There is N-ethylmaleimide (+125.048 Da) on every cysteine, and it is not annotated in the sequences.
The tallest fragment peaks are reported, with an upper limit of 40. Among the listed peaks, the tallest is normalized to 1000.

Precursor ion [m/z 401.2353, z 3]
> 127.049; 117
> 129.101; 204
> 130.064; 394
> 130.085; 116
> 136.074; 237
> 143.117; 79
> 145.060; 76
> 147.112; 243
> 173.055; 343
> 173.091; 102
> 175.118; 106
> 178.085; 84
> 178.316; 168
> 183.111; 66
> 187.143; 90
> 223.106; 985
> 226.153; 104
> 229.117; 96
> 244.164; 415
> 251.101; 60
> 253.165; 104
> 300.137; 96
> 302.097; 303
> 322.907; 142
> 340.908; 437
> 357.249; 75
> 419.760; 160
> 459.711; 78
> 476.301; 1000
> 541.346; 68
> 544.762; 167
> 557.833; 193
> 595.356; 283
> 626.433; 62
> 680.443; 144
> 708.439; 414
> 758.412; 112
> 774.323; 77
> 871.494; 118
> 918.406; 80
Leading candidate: SYIRPVELPK
Probability: 0.99
Other contenders: none in contention
Modified residues: none
Chemical formula: C56H92N14O15
Precursor error: -2.1 ppm
Matched intensity: 47%
Protein match: AMP deaminase (FGENESH: predicted gene_16.110, A0A0K3CQE8)
Protein's organism: Rhodotorula toruloides
Specificity: one end was not made by the enzyme
What each peak is:
> 127.049; 117 ?
> 129.101; 204 y1-H2O
> 130.064; 394 ?
> 130.085; 116 y1-NH3
> 136.074; 237 imm. Y
> 143.117; 79 ?
> 145.060; 76 ?
> 147.112; 243 y1
> 173.055; 343 ?
> 173.091; 102 ?
> 175.118; 106 ?
> 178.085; 84 ?
> 178.316; 168 ?
> 183.111; 66 ?
> 187.143; 90 ?
> 223.106; 985 a2
> 226.153; 104 y2-H2O
> 229.117; 96 int. VE
> 244.164; 415 y2
> 251.101; 60 b2
> 253.165; 104 ?
> 300.137; 96 ?
> 302.097; 303 ?
> 322.907; 142 ?
> 340.908; 437 ?
> 357.249; 75 y3
> 419.760; 160 y7++
> 459.711; 78 ?
> 476.301; 1000 y8++
> 541.346; 68 ?
> 544.762; 167 ?
> 557.833; 193 y9++
> 595.356; 283 ?
> 626.433; 62 ?
> 680.443; 144 ?
> 708.439; 414 ?
> 758.412; 112 ?
> 774.323; 77 ?
> 871.494; 118 ?
> 918.406; 80 ?

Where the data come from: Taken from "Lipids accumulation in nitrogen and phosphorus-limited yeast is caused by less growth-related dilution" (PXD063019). The study's record names Yarrowia lipolytica and Rhodotorula toruloides. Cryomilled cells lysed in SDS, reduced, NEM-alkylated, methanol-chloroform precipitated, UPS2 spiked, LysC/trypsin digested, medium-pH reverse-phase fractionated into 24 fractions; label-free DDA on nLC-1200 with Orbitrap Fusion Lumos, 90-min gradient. Experimental condition: strain: IFO0880; material: cells; method: label-free data-dependent acquisition, Orbitrap Fusion Lumos. The peptides result from digestion with trypsin. Fragment ions were generated by HCD.